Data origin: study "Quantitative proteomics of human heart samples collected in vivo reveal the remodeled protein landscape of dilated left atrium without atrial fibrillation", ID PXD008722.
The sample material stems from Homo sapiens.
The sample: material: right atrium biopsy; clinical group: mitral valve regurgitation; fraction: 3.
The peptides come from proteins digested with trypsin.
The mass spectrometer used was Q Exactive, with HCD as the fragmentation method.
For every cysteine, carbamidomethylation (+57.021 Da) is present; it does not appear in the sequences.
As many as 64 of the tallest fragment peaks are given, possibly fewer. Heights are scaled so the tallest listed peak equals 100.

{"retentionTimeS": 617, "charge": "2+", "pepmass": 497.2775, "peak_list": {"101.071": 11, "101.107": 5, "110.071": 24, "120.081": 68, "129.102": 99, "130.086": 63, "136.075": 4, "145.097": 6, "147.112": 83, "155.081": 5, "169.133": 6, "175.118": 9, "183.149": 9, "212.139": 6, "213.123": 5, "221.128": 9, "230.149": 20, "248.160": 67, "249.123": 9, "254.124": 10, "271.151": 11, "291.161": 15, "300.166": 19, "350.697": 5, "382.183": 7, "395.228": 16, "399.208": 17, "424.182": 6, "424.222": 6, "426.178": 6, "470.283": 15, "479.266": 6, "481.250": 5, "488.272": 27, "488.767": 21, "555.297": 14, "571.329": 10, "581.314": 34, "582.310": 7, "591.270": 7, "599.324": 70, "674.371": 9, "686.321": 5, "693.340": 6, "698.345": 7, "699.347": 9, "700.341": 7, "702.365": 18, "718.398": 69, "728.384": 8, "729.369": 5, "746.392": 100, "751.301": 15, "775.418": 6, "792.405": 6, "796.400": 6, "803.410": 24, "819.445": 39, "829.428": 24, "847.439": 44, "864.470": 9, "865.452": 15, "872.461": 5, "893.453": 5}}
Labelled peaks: [(147.112, "y1 +K"), (248.160, "y2 +T"), (395.228, "y3 +F"), (271.151, "b2 +NR"), (399.208, "b3 +Q"), (599.324, "b5 +VT"), (300.166, "b5++"), (746.392, "b6 +F"), (847.439, "b7 +T"), (424.222, "b7++"), (129.102, "y1-H2O"), (130.086, "y1-NH3"), (230.149, "y2-H2O"), (254.124, "b2-NH3"), (382.183, "b3-NH3"), (481.250, "b4-NH3"), (581.314, "b5-H2O"), (291.161, "b5-H2O++"), (728.384, "b6-H2O"), (729.369, "b6-NH3"), (829.428, "b7-H2O"), (571.329, "a5"), (718.398, "a6"), (819.445, "a7"), (488.272, "p-H2O++"), (488.767, "p-NH3++"), (221.128, "int(TF-CO)"), (249.123, "int(TF)"), (101.071, "imm(Q)"), (101.107, "imm(K)"), (120.081, "imm(F)")]
Leading candidate: NRQVTFTK (99%)
Mods: none | Calculated mass: 992.5403 Da | Precursor error: +0.1 ppm | Bonds covered: 5 of 7 | Measured neutral mass: 992.540 Da